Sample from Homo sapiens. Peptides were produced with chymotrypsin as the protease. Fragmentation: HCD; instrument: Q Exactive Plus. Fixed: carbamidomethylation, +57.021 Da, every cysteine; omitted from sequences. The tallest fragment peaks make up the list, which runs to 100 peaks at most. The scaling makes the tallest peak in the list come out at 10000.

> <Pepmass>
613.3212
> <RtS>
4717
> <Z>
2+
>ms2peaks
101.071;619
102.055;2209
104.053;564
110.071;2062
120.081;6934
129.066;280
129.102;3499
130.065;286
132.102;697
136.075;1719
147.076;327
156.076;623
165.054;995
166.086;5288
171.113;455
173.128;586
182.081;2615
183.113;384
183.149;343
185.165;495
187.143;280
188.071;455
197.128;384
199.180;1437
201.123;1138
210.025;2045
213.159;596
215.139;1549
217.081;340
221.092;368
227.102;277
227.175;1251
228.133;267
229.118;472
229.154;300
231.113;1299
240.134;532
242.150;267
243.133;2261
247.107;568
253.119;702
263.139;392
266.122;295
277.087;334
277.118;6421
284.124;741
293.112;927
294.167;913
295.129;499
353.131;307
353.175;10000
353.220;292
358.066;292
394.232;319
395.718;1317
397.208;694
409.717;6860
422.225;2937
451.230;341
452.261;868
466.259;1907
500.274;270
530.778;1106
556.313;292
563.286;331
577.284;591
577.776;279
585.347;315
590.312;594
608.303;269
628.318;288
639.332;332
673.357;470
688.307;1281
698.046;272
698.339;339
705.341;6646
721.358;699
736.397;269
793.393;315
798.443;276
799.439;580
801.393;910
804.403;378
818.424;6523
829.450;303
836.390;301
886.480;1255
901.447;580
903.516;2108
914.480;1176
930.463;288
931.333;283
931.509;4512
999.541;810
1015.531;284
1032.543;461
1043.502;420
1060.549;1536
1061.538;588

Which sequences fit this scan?
RHQPADLLEF
Chance of being right: 0.99

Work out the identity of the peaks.
b6^2+: 353.175
immonium F: 120.081
b7^2+: 409.717
b6: 705.341
b7: 818.424
y2-H2O: 277.118
y1: 166.086
b8: 931.509
b3: 422.225
int LE: 243.133
immonium E: 102.055
a8: 903.516
immonium H: 110.071
b8^2+: 466.259
int LE-CO: 215.139
b9: 1060.549
int LL-CO: 199.180
int LL: 227.175
b8-NH3: 914.480
int DL-CO: 201.123
b9^2+: 530.778
b2: 294.167
b7-NH3: 801.393
int PAD: 284.124
int PADL: 397.208
immonium Q: 101.071
b5: 590.312
y2: 295.129
int DL: 229.118
int PADLLE: 639.332
a3: 394.232
int HQ: 266.122

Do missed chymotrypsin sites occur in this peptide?
Number missed: 2, directly after L7 and L8.

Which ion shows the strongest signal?
m/z: 353.175 | Ion: b6^2+ | Description: the first 6 residues (RHQPAD), charge 2+

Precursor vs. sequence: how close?
Taking 613.3198 as the calculated m/z, the error equals +2.2 ppm.